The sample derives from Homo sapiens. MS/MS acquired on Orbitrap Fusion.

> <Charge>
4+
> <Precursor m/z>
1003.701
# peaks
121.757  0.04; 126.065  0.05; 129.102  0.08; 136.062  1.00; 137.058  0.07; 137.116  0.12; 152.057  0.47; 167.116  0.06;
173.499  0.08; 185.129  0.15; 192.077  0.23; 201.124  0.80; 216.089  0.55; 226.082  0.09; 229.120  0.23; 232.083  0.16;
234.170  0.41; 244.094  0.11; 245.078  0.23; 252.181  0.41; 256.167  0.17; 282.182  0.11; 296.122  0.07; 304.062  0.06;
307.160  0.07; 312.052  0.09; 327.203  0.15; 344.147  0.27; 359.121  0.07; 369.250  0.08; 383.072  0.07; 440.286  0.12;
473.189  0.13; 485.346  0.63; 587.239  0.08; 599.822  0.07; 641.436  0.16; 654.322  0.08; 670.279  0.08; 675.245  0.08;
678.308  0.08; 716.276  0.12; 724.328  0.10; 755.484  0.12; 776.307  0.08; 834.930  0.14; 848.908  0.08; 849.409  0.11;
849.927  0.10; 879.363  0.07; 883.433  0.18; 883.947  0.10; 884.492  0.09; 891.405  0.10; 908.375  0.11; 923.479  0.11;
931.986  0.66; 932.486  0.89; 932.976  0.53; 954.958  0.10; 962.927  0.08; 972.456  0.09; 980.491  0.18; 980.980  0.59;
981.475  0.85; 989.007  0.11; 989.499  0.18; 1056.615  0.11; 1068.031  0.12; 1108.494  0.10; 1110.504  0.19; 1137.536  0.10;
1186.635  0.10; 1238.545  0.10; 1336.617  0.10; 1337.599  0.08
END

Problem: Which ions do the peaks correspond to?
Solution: y2 +PK(+8.01) at 252.181 | y4 +PK(+8.01) at 485.346 | y6 +GV at 641.436 | y7 +N at 755.484 | y10 +TAE at 1056.615 | y18 2+ at 980.980 | y18 3+ at 654.322 | b2 +DL at 229.120 | b3 +D at 344.147 | b4 +E at 473.189 | b5 +N at 587.239 | b6 +E at 716.276 | b9 +VER(+10.01) at 1110.504 | b11 +PE at 1336.617 | y1-H2O at 137.116 | y2-H2O at 234.170 | y16-H3PO4 2+ at 834.930 | y18-H3PO4 2+ at 931.986 | y18-NH3 2+ at 972.456 | y19-H3PO4 2+ at 989.007 | y21-H3PO4 2+ at 1068.031 | y21-NH3 2+ at 1108.494 | b12-H2O 2+ at 724.328 | a2 at 201.124 | internal DEN at 359.121 | internal PEEENA at 670.279 | y18-H3PO4 2+ isotope at 932.486 | y18-H3PO4 2+ 2nd isotope at 932.976 | y18 2+ isotope at 981.475 | y19-H3PO4 2+ isotope at 989.499 | b11 isotope at 1337.599

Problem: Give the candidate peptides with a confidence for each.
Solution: DLDENEVER(+10.01)PEEENASANPPS(+79.97)GIEDETAENGVPK(+8.01)PK(+8.01)
Probability correct: 0.90
Also possible: DLDENEVER(+10.01)PEEENASANPPSGIEDET(+79.97)AENGVPK(+8.01)PK(+8.01), 0.05
These differ only in where the modification sits.

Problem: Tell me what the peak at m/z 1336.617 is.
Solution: The peak at m/z 1336.617 belongs to b11, i.e. the first 11 residues (DLDENEVERPE), charge 1+.

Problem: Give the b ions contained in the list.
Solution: b2, b3, b4, b5, b6, b9 and b11.

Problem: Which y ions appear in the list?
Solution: y2, y4, y6, y7, y10 and y18.